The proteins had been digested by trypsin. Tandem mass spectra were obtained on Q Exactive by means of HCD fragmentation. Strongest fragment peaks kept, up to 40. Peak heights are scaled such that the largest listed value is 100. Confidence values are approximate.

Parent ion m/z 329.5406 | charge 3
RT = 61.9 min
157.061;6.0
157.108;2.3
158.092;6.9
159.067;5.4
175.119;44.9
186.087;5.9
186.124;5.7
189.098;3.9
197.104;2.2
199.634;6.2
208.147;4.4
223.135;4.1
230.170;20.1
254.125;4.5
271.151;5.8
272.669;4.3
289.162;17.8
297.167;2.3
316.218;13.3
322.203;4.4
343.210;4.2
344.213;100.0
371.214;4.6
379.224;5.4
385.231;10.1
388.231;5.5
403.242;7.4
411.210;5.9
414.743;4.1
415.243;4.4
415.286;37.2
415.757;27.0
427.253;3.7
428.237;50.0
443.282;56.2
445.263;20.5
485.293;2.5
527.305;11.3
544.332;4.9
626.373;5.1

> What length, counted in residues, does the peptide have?
Peptide length = 7 residues.

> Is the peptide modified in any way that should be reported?
Affirmative: a TMT 6/10/11-plex tag on the N-terminus.

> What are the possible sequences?
(+229.16)-NVVGGRR (95%)

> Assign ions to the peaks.
y1-H2O = 157.108, y1-NH3 = 158.092, y1 = 175.119, y4++ = 223.135, intact tag = 230.170, internal-GGR = 271.151, y5++ = 272.669, a1 = 316.218, y6++ = 322.203, b1 = 344.213, y3-NH3 = 371.214, a2 = 415.286, y4-H2O = 427.253, y4-NH3 = 428.237, b2 = 443.282, y4 = 445.263, y5-NH3 = 527.305, y5 = 544.332, y6-NH3 = 626.373

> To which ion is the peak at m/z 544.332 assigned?
The peak at m/z 544.332 is assigned to y5, which represents the last 5 residues (VGGRR), charge 1+.

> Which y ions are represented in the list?
y1, y4, y5 and y6.

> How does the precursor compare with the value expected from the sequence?
Calculated m/z: 329.5401; error: +1.6 ppm.